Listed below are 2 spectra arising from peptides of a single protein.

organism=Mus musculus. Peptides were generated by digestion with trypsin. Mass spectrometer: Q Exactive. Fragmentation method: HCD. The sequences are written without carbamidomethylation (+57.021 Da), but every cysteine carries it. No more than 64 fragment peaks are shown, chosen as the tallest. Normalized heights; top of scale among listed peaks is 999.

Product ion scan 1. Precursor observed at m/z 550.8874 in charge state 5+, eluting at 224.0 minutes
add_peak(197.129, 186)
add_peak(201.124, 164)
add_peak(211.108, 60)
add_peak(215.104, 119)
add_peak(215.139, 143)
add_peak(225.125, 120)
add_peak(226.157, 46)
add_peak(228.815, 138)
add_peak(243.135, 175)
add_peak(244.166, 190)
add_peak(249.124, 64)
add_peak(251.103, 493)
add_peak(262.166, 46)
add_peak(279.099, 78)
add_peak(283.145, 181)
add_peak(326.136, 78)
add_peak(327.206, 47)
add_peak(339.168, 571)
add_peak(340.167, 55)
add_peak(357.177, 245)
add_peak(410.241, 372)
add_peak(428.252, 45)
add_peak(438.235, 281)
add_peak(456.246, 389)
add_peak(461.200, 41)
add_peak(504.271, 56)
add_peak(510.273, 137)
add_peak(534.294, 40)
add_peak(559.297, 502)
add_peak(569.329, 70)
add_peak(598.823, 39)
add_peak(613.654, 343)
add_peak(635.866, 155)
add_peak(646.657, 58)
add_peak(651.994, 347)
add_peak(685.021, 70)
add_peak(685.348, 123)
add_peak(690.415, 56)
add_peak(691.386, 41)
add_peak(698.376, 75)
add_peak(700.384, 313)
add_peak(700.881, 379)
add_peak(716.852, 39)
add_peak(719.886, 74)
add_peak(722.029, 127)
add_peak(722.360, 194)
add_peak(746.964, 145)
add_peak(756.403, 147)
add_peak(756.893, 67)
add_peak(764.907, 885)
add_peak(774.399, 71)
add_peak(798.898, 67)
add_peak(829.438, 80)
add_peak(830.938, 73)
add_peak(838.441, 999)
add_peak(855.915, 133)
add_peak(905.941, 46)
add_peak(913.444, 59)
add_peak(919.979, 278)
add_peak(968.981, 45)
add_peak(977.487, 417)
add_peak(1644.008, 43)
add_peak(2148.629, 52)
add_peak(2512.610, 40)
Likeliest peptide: ELNVIEVDYFEEAVRYMLRHPK
How sure: 0.99
Ions assigned:
m/z 215.104: internal VD
m/z 215.139: a2
m/z 225.125: b2-H2O
m/z 226.157: y2-H2O
m/z 243.135: b2
m/z 244.166: y2
m/z 251.103: internal DY-CO
m/z 279.099: internal DY
m/z 339.168: b3-H2O
m/z 357.177: b3
m/z 428.252: a4
m/z 438.235: b4-H2O
m/z 456.246: b4
m/z 510.273: y12+++
m/z 559.297: y13+++
m/z 569.329: b5
m/z 613.654: y14+++
m/z 635.866: y10++
m/z 651.994: y15+++
m/z 685.021: y16+++
m/z 691.386: y11-H2O++
m/z 698.376: b6
m/z 700.384: y11++
m/z 700.881: y11++ M+1
m/z 764.907: y12++
m/z 829.438: y13-H2O++
m/z 838.441: y13++
m/z 919.979: y14++
m/z 968.981: y15-NH3++
m/z 977.487: y15++

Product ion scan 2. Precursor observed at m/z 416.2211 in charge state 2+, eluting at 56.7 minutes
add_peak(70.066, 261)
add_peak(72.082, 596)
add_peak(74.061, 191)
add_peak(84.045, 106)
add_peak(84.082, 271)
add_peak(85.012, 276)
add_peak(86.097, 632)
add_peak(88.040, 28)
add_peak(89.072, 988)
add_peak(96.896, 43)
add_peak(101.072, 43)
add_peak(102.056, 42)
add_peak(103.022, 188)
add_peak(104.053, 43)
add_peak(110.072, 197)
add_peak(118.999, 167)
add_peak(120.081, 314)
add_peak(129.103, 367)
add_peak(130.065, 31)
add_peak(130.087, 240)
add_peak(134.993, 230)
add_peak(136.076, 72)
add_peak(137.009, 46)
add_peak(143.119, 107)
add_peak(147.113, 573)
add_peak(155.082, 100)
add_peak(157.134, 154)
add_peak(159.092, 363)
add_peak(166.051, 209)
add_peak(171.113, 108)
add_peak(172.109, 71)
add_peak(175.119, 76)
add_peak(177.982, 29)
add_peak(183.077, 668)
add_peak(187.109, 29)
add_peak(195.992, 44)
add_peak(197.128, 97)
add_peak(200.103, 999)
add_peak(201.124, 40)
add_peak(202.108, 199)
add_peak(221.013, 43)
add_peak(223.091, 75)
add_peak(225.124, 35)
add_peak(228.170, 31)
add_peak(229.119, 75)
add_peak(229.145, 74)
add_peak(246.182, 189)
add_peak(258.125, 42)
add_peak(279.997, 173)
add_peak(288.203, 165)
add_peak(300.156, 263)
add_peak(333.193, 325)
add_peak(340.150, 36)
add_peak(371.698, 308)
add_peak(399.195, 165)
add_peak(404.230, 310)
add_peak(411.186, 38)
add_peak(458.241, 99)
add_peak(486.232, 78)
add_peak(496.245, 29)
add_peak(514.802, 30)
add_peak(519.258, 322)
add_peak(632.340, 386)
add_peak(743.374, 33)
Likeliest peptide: AQIDAWK
How sure: 0.99
Ions assigned:
m/z 84.045: imm. Q-NH3
m/z 84.082: imm. K-NH3
m/z 86.097: imm. L/I
m/z 88.040: imm. D
m/z 101.072: imm. Q
m/z 129.103: y1-H2O
m/z 130.087: y1-NH3
m/z 147.113: y1
m/z 159.092: imm. W
m/z 172.109: a2
m/z 183.077: b2-NH3
m/z 200.103: b2
m/z 201.124: internal ID-CO
m/z 229.119: internal ID
m/z 258.125: internal AW
m/z 300.156: internal IDA
m/z 333.193: y2
m/z 371.698: y6-H2O++
m/z 404.230: y3
m/z 411.186: b4-NH3
m/z 519.258: y4
m/z 632.340: y5
m/z 743.374: y6-NH3

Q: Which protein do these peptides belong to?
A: Peroxisomal succinyl-coenzyme A thioesterase (Acot4, Q8BWN8).

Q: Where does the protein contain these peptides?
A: ELNVIEVDYFEEAVRYMLRHPK (199-220), AQIDAWK (394-400).

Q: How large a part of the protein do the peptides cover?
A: They account for 29 of the protein's 421 residues (7%).